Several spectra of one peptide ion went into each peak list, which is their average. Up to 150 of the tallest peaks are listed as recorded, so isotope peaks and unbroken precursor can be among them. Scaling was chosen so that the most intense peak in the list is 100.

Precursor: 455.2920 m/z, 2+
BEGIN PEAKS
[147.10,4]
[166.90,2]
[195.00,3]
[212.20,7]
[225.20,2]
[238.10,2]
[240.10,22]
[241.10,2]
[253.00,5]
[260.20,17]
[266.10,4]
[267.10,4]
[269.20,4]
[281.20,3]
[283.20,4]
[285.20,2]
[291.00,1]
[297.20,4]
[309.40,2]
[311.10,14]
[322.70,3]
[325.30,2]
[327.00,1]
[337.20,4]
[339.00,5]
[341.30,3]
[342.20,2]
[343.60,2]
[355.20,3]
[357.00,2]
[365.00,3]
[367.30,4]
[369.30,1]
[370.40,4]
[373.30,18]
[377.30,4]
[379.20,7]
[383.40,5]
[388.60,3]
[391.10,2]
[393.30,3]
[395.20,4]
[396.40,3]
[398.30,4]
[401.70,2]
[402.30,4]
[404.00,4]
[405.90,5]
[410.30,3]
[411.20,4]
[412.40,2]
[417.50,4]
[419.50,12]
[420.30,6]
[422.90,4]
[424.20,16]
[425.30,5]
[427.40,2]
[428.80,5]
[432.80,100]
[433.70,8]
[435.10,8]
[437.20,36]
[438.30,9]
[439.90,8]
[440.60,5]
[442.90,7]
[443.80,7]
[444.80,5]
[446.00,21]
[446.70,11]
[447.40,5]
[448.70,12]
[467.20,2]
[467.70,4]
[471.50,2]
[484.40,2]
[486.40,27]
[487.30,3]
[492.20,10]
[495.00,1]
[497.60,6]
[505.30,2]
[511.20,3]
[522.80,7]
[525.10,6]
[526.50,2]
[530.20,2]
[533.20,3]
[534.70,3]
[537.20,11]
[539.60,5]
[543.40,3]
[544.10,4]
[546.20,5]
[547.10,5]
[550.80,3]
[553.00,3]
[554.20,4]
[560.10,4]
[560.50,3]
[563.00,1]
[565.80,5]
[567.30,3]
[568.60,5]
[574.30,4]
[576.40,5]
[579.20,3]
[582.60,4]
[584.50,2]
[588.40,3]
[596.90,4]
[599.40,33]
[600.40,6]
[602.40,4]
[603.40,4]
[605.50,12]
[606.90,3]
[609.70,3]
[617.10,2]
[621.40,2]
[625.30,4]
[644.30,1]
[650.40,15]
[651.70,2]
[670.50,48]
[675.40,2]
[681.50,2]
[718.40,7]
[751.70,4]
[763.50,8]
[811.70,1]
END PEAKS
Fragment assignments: y1+ (147.10) | b2+ (240.10) | y2+ (260.20) | b3+ (311.10) | y3+ (373.30) | b4+ (424.20) | b4+ 13C (425.30) | y4+ (486.40) | y4+ 13C (487.30) | b5+ (537.20) | y5+ (599.40) | y5+ 13C (600.40) | b6+ (650.40) | y6+ (670.50) | b7+ (763.50)
Peptide call: E(pyro)QAILILK
ID confidence: 99%
Competing matches: n/a
Monoisotopic mass: 908.5695 Da | Species: Schizosaccharomyces pombe

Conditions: Sample origin: Schizosaccharomyces pombe. The spectra were recorded with CID fragmentation. Fragments were measured at unit resolution, so match them within 0.5 m/z.